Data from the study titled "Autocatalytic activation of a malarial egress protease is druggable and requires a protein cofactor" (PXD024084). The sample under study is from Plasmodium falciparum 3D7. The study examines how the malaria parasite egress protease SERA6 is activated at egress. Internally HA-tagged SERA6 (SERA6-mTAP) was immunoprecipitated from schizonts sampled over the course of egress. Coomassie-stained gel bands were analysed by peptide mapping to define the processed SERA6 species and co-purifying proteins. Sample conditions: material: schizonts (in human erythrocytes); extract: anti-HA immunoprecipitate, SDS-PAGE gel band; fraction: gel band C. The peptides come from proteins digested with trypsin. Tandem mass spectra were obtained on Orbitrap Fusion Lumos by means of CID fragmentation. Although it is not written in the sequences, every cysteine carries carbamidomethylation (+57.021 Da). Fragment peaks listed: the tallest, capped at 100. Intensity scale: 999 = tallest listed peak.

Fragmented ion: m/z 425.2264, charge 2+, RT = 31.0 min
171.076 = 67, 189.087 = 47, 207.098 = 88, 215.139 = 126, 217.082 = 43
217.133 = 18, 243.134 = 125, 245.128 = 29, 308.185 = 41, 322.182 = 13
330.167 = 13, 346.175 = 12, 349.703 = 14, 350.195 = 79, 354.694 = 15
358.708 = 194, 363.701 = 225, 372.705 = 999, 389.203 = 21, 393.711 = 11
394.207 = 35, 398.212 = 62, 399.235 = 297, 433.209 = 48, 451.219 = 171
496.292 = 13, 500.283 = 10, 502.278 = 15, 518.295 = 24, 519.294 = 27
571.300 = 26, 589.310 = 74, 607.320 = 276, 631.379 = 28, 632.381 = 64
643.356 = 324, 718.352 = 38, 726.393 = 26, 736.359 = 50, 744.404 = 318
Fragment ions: 207.098: y2 +TS, 451.219: y4 +PF, 607.320: y5 +R, 736.359: y6 +E, 243.134: b2 +LE, 399.235: b3 +R, 496.292: b4 +P, 643.356: b5 +F, 322.182: b5^2, 744.404: b6 +T, 372.705: b6^2, 189.087: y2-18, 433.209: y4-18, 589.310: y5-18, 718.352: y6-18, 726.393: b6-18, 363.701: b6-18^2, 215.139: a2, 217.133: PF-28 internal, 245.128: PF internal, 346.175: PFT internal, 502.278: RPFT internal
Proposed sequence: LERPFTS
Posterior probability: 99%
Modifications: none; Elemental formula: C38H60N10O12; Calculated mass: 848.4392 Da; Error: -1.1 ppm; Share of listed intensity explained: 81%; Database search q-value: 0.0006; Protein's organism: Plasmodium falciparum; Neutral mass: 848.438 Da; Cleavage: one end was not made by the enzyme; Order not shown by the fragments: none